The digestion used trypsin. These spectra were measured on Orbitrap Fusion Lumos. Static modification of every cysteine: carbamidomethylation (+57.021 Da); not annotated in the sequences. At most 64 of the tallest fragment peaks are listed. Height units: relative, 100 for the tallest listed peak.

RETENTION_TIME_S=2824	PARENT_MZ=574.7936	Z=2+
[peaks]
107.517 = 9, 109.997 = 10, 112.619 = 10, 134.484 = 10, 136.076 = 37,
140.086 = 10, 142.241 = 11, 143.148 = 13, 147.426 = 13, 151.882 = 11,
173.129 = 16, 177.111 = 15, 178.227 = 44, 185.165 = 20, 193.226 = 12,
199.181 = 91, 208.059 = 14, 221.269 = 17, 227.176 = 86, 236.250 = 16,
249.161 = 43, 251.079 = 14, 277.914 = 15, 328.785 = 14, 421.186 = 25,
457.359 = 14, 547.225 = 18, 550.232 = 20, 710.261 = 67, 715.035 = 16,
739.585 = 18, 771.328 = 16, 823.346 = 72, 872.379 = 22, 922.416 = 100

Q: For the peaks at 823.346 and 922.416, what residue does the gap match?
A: The observed gap, 99.070, agrees with the residue mass of valine (V), 99.068.

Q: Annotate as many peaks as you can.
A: 421.19 -> y3 +NCK; 550.23 -> y4 +E; 710.26 -> y5 +C; 823.35 -> y6 +L; 922.42 -> y7 +V; 227.18 -> b2 +IL; 199.18 -> a2

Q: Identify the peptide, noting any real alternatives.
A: ILVLCENCK, firm

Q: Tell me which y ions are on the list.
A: y3, y4, y5, y6 and y7.

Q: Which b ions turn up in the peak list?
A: b2.

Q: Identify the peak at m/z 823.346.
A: The peak at m/z 823.346 is y6: the last 6 residues (LCENCK), charge 1+.

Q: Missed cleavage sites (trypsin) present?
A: Zero missed sites.